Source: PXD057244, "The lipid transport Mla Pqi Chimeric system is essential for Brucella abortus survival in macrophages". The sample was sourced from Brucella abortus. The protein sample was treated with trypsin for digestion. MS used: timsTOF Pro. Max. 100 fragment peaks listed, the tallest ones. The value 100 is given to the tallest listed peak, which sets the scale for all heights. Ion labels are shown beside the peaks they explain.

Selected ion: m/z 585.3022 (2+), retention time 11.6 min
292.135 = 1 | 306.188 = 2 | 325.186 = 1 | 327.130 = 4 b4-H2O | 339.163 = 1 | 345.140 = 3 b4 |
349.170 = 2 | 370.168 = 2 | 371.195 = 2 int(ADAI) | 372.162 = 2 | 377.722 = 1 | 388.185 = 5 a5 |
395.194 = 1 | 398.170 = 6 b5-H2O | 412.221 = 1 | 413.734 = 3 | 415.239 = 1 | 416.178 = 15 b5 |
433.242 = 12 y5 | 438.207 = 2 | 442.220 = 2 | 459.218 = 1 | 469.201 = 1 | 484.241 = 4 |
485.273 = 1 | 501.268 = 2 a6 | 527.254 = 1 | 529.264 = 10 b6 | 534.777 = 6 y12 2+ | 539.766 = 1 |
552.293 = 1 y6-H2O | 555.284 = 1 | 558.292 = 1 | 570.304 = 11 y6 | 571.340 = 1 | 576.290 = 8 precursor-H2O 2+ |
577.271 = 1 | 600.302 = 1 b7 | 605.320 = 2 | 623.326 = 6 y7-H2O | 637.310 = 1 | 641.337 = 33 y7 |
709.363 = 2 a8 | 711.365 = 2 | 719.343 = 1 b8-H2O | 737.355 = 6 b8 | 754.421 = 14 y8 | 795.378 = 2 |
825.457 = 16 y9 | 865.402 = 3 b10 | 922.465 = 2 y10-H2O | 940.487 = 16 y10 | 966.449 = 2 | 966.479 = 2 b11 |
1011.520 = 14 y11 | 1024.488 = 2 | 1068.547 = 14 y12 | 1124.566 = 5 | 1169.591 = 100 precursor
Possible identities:
* TGADAIAHGATGK (prob. 0.99)
Chemical formula: C48H80N16O18
Monoisotopic mass: 1168.5836 Da
Precursor mass error: +5.3 ppm
Intensity explained: 85%
Bonds covered: 10 of 12
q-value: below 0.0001
From protein: Argininosuccinate synthase (argG, Q57FU2)
Taxon: Brucella abortus